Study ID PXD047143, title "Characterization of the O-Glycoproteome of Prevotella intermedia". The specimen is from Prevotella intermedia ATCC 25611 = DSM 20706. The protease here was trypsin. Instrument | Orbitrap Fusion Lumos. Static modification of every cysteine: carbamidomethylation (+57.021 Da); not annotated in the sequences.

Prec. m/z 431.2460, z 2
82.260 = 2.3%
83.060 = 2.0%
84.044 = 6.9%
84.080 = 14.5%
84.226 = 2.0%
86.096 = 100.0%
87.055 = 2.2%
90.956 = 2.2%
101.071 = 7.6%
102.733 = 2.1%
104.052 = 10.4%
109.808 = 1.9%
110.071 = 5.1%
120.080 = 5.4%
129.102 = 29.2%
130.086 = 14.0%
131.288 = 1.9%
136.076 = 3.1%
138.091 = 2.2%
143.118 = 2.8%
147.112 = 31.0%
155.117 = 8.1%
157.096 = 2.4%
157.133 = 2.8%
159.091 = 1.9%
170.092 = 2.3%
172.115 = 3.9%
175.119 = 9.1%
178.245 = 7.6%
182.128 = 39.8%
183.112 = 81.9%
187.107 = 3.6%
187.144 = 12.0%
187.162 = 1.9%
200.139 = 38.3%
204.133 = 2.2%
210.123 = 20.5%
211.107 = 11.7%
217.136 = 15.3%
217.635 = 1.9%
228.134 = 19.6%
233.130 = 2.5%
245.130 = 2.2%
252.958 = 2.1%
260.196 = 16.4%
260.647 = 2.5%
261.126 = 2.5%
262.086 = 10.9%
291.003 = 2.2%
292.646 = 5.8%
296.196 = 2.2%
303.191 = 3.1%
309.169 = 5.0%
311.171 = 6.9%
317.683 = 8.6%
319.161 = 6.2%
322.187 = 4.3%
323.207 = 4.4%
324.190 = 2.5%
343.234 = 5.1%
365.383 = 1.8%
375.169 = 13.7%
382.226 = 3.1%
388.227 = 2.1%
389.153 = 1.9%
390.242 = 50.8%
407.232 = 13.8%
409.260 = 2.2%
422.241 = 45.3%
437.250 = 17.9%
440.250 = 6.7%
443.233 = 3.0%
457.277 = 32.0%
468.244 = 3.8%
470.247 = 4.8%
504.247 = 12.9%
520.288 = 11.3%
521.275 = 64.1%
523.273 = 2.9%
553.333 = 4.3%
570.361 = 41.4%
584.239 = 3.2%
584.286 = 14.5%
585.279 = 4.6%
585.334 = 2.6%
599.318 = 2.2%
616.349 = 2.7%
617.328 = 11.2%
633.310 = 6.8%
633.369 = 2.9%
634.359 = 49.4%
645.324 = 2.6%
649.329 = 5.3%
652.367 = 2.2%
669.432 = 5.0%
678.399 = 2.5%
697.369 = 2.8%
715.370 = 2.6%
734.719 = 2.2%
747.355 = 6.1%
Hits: {"QVINM(ox)LK": "98%"}
Calculated mass: 860.4790 Da; Precursor mass error: -1.8 ppm; Explained intensity: 62%; Bond coverage: 5 of 6; From protein: Glutamate mutase epsilon subunit (glmE, A0A2A6ECZ2); Position in protein: 349-355; Precursor neutral mass: 860.477 Da; Order not shown by the fragments: Q1-V2
Annotation:
* 147.112 = y1
* 260.196 = y2
* 407.232 = y3
* 521.275 = y4
* 634.359 = y5
* 317.683 = y5(2+)
* 228.134 = b2
* 129.102 = y1-18
* 130.086 = y1-17
* 343.234 = y3-64
* 457.277 = y4-64
* 504.247 = y4-17
* 570.361 = y5-64
* 617.328 = y5-17
* 309.169 = y5-17(2+)
* 669.432 = y6-64
* 210.123 = b2-18
* 211.107 = b2-17
* 323.207 = b3-18
* 324.190 = b3-17
* 437.250 = b4-18
* 584.286 = b5-18
* 697.369 = b6-18
* 101.071 = a1
* 200.139 = a2
* 422.241 = precursor-18(2+)
* 233.130 = M(ox)L-28 internal
* 261.126 = M(ox)L internal
* 262.086 = NM(ox) internal
* 375.169 = INM(ox) internal
* 84.044 = immonium Q-17
* 84.080 = immonium K-17
* 86.096 = immonium L/I
* 87.055 = immonium N
* 104.052 = immonium M